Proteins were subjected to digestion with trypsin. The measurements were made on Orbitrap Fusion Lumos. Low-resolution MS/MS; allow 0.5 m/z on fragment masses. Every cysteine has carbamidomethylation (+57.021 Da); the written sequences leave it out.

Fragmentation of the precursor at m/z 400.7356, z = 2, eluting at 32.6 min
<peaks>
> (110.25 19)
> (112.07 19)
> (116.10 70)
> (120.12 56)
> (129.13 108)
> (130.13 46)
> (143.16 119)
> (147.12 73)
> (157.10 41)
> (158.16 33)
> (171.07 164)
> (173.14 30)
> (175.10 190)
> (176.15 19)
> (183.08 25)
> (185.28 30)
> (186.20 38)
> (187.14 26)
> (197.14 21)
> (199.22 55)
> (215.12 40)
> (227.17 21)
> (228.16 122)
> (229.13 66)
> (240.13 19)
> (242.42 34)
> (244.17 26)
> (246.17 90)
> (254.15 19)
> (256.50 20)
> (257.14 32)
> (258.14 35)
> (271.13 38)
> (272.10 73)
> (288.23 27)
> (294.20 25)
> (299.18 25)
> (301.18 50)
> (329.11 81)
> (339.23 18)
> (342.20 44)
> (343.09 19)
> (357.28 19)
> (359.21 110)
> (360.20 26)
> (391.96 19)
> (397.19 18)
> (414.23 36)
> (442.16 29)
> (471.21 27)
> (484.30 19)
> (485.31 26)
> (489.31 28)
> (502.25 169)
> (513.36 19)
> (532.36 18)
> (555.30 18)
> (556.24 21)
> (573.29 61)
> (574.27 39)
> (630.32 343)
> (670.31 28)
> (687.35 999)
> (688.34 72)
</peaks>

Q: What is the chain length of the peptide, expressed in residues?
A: 8 residues.

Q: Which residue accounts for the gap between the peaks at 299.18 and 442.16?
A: Observed 142.98, residue mass 143.06, matched to glutamate (E) with methylation.

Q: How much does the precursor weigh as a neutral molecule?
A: The neutral mass is 799.457 Da, from (m/z − 1.00728) × 2.

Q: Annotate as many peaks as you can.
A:
y1	175.10
y2	246.17
y3	359.21
y4	502.25
y5	573.29
y6	630.32
y7	687.35
b2	171.07
b4	299.18
b5	442.16
y1-H2O	157.10
y3-NH3	342.20
y4-NH3	485.31
y5-NH3	556.24
y7-NH3	670.31
a2	143.16
a4	271.13
a5	414.23
b3 or y2-H2O	228.16
y3 iso1	360.20
y7 iso1	688.34

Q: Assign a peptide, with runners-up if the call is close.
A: LGGAE[Methyl]IAR, probable

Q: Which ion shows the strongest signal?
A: m/z 687.35, ion y7, the last 7 residues (GGAEIAR), charge 1+.

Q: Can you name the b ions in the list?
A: b2, b4 and b5.

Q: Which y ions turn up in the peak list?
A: y1, y2, y3, y4, y5, y6 and y7.

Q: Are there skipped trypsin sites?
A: No site was missed.